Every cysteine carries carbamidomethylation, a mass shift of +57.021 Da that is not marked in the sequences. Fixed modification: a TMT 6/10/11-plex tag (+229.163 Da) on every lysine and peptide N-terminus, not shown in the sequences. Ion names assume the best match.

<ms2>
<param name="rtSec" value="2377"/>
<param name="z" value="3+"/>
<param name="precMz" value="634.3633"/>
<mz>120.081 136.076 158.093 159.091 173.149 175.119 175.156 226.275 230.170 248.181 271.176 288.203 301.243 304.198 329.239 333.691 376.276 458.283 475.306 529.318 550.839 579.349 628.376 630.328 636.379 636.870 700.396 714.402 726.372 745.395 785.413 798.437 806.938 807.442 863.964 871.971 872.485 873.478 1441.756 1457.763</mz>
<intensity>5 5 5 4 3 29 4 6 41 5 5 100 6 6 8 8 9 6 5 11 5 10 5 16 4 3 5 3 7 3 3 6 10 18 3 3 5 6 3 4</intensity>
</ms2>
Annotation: y1 175.12, y2 288.20, y9^2 636.38, b1 329.24, b2 458.28, b4 630.33, b6^2 550.84, b7^2 579.35, b9^2 700.40, b11^2 807.44, y1-NH3 158.09, y2-NH3 271.18, y6-H2O 726.37, b11-H2O^2 798.44, a1 301.24, tag ion 230.17
Peptide matches:
1. VEGDLKGP(+15.99)EVDIR: 0.70
Precursor neutral mass: 1900.068 Da

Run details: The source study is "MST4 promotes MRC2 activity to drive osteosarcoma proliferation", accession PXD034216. The sample originates from Homo sapiens. The peptides come from proteins digested with trypsin. Instrument and fragmentation method: Orbitrap Fusion, HCD.